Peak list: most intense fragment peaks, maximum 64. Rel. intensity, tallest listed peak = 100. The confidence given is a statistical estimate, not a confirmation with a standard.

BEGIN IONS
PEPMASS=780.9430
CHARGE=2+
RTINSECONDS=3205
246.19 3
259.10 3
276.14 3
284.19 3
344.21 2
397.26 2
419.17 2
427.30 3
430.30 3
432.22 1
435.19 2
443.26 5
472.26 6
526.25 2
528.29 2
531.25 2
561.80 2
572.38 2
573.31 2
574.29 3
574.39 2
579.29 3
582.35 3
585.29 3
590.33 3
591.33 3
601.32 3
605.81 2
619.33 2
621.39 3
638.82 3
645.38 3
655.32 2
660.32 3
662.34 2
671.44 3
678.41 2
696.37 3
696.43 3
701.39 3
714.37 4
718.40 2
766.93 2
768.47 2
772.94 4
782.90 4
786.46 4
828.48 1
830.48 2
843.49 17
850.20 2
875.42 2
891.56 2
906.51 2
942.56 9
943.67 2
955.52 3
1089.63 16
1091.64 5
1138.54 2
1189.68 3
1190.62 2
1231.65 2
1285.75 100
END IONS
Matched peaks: 259.10 is b2-NH3 | 276.14 is b2 | 430.30 is y4 | 443.26 is internal PVFV | 472.26 is b4 | 572.38 is y6 | 591.33 is a5 | 601.32 is b5-H2O | 619.33 is b5 | 671.44 is y7 | 768.47 is y8-H2O | 843.49 is y9 | 942.56 is y10 | 1089.63 is y11 | 1285.75 is y13
Rank 1: FQPVFVGDVAAVIAK, probability 99%
Modifications: none
Monoisotopic mass: 1559.8712 Da
Precursor mass error: +0.2 ppm
Matched intensity: 59%
Cleavages seen: 7 of 14
Taxon: Caulobacter vibrioides
Stretches of unproven order: F1-Q2, P3-V4, G7-D8, V12-K15

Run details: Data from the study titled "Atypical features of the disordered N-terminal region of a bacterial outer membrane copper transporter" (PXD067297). Biological source: Caulobacter vibrioides NA1000. Recorded for this sample: strain: NA1000; medium: PYE. Enzymatic digestion was performed using trypsin. Tandem mass spectra were obtained on timsTOF Pro.